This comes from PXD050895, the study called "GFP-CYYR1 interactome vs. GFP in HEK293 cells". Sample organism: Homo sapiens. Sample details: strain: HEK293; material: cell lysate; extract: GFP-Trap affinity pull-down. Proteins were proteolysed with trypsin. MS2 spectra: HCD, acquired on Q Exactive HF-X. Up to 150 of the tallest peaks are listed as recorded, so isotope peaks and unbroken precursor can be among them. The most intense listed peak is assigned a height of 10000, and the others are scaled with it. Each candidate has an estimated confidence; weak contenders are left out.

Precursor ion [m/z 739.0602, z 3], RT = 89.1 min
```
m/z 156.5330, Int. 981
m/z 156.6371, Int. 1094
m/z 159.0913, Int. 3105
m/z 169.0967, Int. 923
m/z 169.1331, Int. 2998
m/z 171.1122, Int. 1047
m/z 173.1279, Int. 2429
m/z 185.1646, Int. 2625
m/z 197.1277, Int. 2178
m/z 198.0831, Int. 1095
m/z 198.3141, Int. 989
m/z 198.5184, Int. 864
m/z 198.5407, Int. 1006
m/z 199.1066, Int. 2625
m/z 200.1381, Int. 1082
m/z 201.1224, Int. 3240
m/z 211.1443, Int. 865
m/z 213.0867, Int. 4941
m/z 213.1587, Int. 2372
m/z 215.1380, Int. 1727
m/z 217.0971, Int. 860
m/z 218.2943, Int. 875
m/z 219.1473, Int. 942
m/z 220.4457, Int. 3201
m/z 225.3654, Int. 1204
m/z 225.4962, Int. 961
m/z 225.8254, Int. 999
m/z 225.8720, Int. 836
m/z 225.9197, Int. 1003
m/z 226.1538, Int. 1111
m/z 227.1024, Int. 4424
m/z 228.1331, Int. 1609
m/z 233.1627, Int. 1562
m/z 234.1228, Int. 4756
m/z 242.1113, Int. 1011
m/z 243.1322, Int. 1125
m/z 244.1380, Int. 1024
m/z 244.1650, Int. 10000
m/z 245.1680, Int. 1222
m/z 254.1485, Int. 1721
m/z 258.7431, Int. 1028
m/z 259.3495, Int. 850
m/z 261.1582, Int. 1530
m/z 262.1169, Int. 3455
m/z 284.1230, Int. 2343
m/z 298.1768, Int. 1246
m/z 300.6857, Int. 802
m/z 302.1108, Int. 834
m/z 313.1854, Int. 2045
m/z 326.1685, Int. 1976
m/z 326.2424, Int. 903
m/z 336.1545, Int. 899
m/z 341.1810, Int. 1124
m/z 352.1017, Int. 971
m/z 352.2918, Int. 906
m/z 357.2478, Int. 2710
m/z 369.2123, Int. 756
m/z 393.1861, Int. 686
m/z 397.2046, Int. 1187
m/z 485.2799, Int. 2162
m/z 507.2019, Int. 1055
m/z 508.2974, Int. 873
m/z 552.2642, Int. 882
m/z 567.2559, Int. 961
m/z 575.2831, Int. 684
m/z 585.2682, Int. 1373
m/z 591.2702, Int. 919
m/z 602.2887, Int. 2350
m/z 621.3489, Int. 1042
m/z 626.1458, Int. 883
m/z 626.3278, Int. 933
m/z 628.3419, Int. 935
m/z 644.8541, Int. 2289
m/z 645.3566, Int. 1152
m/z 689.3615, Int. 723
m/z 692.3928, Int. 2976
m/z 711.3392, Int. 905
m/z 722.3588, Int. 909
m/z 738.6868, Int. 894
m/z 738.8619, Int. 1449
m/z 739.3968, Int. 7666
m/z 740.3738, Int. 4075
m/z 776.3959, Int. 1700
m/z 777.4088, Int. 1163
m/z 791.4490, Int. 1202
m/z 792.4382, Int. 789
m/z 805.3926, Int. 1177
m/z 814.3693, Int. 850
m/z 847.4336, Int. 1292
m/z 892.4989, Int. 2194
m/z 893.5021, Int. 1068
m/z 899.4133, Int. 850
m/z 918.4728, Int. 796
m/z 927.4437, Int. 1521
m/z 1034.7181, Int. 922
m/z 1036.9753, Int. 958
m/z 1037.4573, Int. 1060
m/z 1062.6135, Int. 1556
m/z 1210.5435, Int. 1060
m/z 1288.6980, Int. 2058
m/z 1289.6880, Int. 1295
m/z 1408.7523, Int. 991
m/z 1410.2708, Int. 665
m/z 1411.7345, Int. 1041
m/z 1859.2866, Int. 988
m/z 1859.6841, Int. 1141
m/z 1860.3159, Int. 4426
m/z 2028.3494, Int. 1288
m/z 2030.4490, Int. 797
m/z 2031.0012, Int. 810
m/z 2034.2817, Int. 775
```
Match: NFSGPVPDLPEGITVAYTIPK (secure, 99%)
Calculated monoisotopic mass: 2214.1572 Da; Error: +0.7 ppm; Intensity explained: 32%; Bond coverage: 12 of 20; Source protein: Ubiquitin-like modifier-activating enzyme 5 (UBA5, Q9GZZ9); Residues: 356-376; Neutral mass: 2214.159 Da
Marked peaks: 244.17 y2, 234.12 a2, 262.12 b2, 692.39 y6, 357.25 y3, 602.29 b6, 284.12 int. PEG, 644.85 y12++, 892.50 y8, 1288.70 y12, 326.17 int. PDL, 254.15 int. GPV, 1062.61 y10, 927.44 b9, 585.27 b6-NH3, 245.17 y2 isotope, 791.45 y7, 397.20 int. LPEG, 645.36 y12++ isotope, 341.18 int. SGPV, 226.15 y2-H2O, 893.50 y8 isotope, 1210.54 b12, 621.35 y5, 242.11 int. SGP, 336.15 int. AYT, 552.26 int. PDLPE, 814.37 b8